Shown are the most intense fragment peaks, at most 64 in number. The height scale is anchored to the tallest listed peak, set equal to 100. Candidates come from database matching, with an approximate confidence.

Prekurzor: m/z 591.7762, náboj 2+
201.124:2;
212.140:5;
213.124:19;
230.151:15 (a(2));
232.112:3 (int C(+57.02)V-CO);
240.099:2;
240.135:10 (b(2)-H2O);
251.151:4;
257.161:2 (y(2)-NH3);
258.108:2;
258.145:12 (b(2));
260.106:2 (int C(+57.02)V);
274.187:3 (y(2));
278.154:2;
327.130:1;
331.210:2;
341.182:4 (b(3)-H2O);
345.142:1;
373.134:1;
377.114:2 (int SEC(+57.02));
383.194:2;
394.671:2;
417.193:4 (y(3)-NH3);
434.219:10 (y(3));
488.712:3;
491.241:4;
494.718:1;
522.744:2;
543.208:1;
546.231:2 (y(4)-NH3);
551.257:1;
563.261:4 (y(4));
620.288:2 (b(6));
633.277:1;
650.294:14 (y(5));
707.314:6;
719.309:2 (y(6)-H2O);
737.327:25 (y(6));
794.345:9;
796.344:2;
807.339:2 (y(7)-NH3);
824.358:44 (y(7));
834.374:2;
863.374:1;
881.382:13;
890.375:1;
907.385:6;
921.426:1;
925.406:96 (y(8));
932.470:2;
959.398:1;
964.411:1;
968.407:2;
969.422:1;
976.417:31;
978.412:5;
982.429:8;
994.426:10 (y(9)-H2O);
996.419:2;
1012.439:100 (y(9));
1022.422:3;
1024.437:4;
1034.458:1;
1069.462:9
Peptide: (+57.02)-ISTSSSEC(+57.02)VR (0.40)
Measured neutral mass: 1181.538 Da

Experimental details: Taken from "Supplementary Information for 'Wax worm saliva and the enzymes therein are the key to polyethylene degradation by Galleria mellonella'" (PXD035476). The origin of the sample is Galleria mellonella. The sample: material: saliva; time: larva; medium: beeswax. Proteins were digested with trypsin. The instrument was Q Exactive HF.